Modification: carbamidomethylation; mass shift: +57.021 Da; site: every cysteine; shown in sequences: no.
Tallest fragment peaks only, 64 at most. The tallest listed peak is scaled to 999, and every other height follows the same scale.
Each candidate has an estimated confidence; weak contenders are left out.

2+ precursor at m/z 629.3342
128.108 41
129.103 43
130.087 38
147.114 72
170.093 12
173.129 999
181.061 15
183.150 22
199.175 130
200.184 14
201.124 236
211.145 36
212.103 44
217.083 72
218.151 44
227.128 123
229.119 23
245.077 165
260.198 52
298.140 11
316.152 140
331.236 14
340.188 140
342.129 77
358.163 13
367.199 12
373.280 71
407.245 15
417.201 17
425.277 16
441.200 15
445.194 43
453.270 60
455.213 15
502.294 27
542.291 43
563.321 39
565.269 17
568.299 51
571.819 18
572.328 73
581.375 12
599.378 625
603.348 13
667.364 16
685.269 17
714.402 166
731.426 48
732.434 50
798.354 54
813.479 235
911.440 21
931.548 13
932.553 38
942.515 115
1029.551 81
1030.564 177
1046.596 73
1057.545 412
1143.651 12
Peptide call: SLDEVDPELLK [near certain, 99%]
Modifications: none
Molecular formula: C55H92N12O21
Intensity explained: 73%
Species: Brucella abortus
Observed mass: 1256.654 Da
Matched peaks: 129.103 y1-H2O | 130.087 y1-NH3 | 147.114 y1 | 173.129 a2 | 201.124 b2 | 217.083 int. DE-CO | 229.119 int. LD | 245.077 int. DE | 260.198 y2 | 298.140 b3-H2O | 316.152 b3 | 340.188 int. PEL | 342.129 int. DPE | 358.163 int. LDE | 373.280 y3 | 407.245 y7++ | 417.201 a4 | 441.200 int. EVDP | 445.194 b4 | 453.270 int. PELL | 455.213 int. DPEL | 581.375 y5-H2O | 599.378 y5 | 714.402 y6 | 813.479 y7 | 942.515 y8 | 1057.545 y9

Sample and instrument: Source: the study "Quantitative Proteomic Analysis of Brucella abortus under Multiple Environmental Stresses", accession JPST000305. The sample was prepared from Brucella abortus. Cleaved with trypsin. The experiment used Q Exactive as its mass spectrometer.